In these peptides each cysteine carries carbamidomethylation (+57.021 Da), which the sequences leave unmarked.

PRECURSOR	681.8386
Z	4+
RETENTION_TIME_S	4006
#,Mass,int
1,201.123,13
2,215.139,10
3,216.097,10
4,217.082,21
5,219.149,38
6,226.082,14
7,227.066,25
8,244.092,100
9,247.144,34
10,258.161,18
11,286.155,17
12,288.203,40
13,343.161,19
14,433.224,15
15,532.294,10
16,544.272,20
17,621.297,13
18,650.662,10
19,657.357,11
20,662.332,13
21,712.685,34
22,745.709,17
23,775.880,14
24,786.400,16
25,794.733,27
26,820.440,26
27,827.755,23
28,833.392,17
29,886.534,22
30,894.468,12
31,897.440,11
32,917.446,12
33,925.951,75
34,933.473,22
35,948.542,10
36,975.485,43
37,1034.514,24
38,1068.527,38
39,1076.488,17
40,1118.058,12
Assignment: DQVFVWVGKDSQEEEKTEALTSAK (probable)
Modified residues: none
Elemental formula: C119H186N30O43
Calculated monoisotopic mass: 2723.3290 Da
Intensity explained: 75%
Bond coverage: 11 of 23
Protein match: Gelsolin (GSN, P06396)
Interpreted peaks: 201.123: y2-NH3, 215.139: internal LT, 216.097: a2, 219.149: internal VF-CO, 226.082: b2-H2O, 227.066: b2-NH3, 244.092: b2, 247.144: internal VF, 258.161: internal VW-CO, 286.155: internal VW, 343.161: b3, 433.224: internal FVW, 532.294: internal VFVW, 650.662: y18 3+, 712.685: y19 3+, 745.709: y20 3+, 775.880: y14 2+, 794.733: y21 3+, 820.440: y8, 827.755: y22 3+, 833.392: y15 2+, 897.440: y16 2+, 917.446: y17-NH3 2+, 925.951: y17 2+, 948.542: y9, 975.485: y18 2+, 1068.527: y19 2+, 1118.058: y20 2+

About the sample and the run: Sample from Homo sapiens. Fragmentation method: HCD.